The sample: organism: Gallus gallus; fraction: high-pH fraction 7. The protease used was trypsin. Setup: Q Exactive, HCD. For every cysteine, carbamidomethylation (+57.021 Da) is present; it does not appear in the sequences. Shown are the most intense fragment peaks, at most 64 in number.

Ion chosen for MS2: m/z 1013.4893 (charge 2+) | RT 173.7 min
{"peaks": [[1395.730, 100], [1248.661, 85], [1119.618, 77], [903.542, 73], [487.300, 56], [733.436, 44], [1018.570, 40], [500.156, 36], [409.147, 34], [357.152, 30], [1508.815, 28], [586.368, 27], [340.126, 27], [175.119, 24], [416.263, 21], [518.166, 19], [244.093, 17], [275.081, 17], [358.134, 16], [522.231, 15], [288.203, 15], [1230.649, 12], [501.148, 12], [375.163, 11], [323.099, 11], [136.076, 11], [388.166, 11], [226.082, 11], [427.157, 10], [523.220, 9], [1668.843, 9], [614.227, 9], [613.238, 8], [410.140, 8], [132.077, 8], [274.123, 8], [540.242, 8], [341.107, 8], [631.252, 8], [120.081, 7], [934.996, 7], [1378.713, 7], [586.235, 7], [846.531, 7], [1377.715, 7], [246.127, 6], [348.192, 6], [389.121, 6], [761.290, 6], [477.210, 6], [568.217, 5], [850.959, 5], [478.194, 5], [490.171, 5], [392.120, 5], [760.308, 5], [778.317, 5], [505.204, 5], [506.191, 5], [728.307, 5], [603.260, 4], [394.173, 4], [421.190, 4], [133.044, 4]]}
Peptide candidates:
1. ENNCLFETDGLFVAQIR (99%)
Elemental formula: C88H136N24O29S | Theoretical neutral mass: 2024.9626 Da | Mass error: +0.7 ppm | Intensity explained: 78% | Protein match: Leucine rich pentatricopeptide repeat containing (LRPPRC, A0A8V0ZKH6) | Protein positions: 526-542 | Measured neutral mass: 2024.964 Da | Order taken from the database: E1-N2, G10-L11
Labelled peaks:
175.119  y1
288.203  y2
416.263  y3
487.300  y4
586.368  y5
733.436  y6
903.542  y8
1018.570  y9
1119.618  y10
1248.661  y11
1395.730  y12
1508.815  y13
1668.843  y14
244.093  b2
358.134  b3
518.166  b4
631.252  b5
778.317  b6
1230.649  y11-18
1377.715  y12-18
1378.713  y12-17
226.082  b2-18
340.126  b3-18
341.107  b3-17
500.156  b4-18
613.238  b5-18
614.227  b5-17
760.308  b6-18
761.290  b6-17
490.171  a4
603.260  a5
246.127  int. CL-28
274.123  int. CL
275.081  int. NC
388.166  int. NCL
421.190  int. CLF
120.081  immonium F
133.044  immonium C(cam)